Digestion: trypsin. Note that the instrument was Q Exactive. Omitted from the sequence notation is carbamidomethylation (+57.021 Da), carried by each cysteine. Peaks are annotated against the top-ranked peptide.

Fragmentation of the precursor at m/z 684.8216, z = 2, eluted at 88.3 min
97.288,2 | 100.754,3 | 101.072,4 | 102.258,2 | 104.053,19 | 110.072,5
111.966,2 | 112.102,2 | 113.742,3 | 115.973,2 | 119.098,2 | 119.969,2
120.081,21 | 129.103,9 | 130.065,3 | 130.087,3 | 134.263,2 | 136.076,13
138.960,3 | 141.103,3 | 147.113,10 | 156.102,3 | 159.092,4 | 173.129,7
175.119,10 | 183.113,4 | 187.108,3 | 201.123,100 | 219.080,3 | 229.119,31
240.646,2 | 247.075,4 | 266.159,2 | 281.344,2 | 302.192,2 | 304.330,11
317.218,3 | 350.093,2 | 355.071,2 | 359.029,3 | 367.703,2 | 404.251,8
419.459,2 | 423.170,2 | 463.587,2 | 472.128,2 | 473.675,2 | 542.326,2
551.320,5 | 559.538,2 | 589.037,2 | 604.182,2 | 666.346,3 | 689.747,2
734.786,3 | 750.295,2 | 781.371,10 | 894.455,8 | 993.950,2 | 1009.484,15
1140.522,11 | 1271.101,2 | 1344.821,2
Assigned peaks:
147.11	y1 +K
317.22	y3 +GL
404.25	y4 +S
551.32	y5 +F
666.35	y6 +D
781.37	y7 +D
894.46	y8 +L
1009.48	y9 +D
1140.52	y10 +M
229.12	b2 +DI
129.10	y1-H2O
130.09	y1-NH3
201.12	a2
219.08	internal-MD-CO
247.08	internal-MD
104.05	M immonium
120.08	F immonium
Top candidate: DIMDLDDFSGLK
Certainty: 99%
Other candidates: n/a
Formula: C59H93N13O22S
Calculated monoisotopic mass: 1367.6279 Da
Bond coverage: 9 of 11
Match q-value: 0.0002
Residues the ladder does not order: D1-I2, G10-L11